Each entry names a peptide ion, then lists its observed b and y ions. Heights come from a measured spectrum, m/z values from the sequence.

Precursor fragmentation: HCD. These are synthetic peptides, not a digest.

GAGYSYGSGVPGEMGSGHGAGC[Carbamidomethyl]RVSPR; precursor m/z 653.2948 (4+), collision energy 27
129.066: 27 b2
175.119: 16 y1
186.087: 47 b3
272.172: 14 y2
349.151: 43 b4
366.186: 10 y10^3+
414.204: 9 y12^3+
416.216: 8 y7^2+
433.211: 15 y13^3+
436.183: 35 b5
476.891: 45 y14^3+
480.246: 24 y9^2+
538.912: 16 y16^3+
548.775: 28 y10^2+
571.263: 976 y17^3+
577.286: 39 y11^2+
599.246: 36 b6
604.286: 58 y18^3+
620.802: 29 y12^2+
623.293: 30 y19^3+
649.313: 230 y13^2+
652.304: 36 y20^3+
656.267: 10 b7
671.311: 68 y21^3+
714.833: 99 y14^2+
725.665: 66 y22^3+
754.676: 63 y23^3+
779.354: 42 y15^2+
807.865: 72 y16^2+
856.391: 999 y17^2+
899.389: 25 b10
934.436: 40 y19^2+
977.952: 16 y20^2+
1006.463: 56 y21^2+

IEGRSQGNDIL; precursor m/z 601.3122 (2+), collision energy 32
132.102: 71 y1
243.134: 160 b2
245.186: 50 y2
456.257: 21 b4
479.223: 421 b9^2+
535.765: 29 b10^2+
543.289: 20 b5
544.770: 72 y10^2+
671.347: 59 b6
728.369: 25 b7
842.411: 69 b8
957.438: 999 b9
959.490: 124 y9
1070.522: 106 b10
1088.533: 79 y10

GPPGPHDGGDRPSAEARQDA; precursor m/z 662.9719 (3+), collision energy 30
155.081: 268 b2
252.134: 30 b3
309.156: 41 b4
345.164: 25 y6^2+
522.236: 56 b11^2+
543.267: 40 b6
550.776: 41 y10^2+
658.294: 53 b7
665.311: 406 y13^2+
689.321: 216 y6
714.319: 49 b15^2+
722.824: 295 y14^2+
791.354: 60 y15^2+
839.880: 162 y16^2+
868.391: 393 y17^2+
916.917: 999 y18^2+
944.443: 65 y9
1329.614: 27 y13

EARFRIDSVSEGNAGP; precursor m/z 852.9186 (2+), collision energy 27
116.071: 100 y1
173.092: 194 y2
357.188: 125 b3
631.268: 133 y7
645.826: 665 b11^2+
731.358: 200 b13^2+
752.879: 268 y14^2+
766.876: 351 b14^2+
788.397: 966 y15^2+
795.387: 696 b15^2+
817.369: 406 y9
888.469: 999 b7